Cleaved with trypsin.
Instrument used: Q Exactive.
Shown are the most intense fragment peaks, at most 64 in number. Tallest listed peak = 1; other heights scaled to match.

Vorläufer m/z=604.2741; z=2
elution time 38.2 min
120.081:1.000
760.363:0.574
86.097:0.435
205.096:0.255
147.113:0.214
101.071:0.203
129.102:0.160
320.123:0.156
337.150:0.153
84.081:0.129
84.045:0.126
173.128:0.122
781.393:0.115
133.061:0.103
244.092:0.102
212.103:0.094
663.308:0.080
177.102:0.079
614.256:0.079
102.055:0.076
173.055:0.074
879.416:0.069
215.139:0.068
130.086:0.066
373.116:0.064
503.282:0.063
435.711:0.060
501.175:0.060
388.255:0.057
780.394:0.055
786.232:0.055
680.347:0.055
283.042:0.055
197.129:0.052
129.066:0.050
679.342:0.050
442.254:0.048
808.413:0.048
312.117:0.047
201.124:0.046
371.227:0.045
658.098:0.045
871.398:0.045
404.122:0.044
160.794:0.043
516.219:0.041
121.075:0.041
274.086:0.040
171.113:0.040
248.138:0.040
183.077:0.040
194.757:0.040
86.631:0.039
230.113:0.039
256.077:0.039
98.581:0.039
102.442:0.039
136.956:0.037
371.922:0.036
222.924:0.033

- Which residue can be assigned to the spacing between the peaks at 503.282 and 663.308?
  Taking the difference yields 160.026, in agreement with cysteine (C) with carbamidomethylation, residue mass 160.031.

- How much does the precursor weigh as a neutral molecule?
  Neutral mass = 2 × (m/z − 1.00728) = 1206.534 Da.

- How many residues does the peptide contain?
  10 residues in total.

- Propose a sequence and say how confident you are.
  * FGDQPC[Carbamidomethyl]DQLK 0.99

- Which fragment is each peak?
  - 120.081: Imm-F
- 760.363: y6
- 86.097: Imm-L/I
- 205.096: b2
- 147.113: y1
- 101.071: Imm-Q
- 129.102: y1-H2O
- 320.123: b3
- 84.081: Imm-K-NH3
- 84.045: Imm-Q-NH3
- 244.092: DQ internal
- 663.308: y5
- 177.102: a2
- 614.256: PC[Carbamidomethyl]DQL internal
- 173.055: GD internal
- 130.086: y1-NH3
- 373.116: PC[Carbamidomethyl]D internal
- 503.282: y4
- 435.711: y7-H2O++
- 501.175: DQPC[Carbamidomethyl] internal
- 388.255: y3
- 371.227: y3-NH3
- 871.398: y7-NH3
- 404.122: C[Carbamidomethyl]DQ internal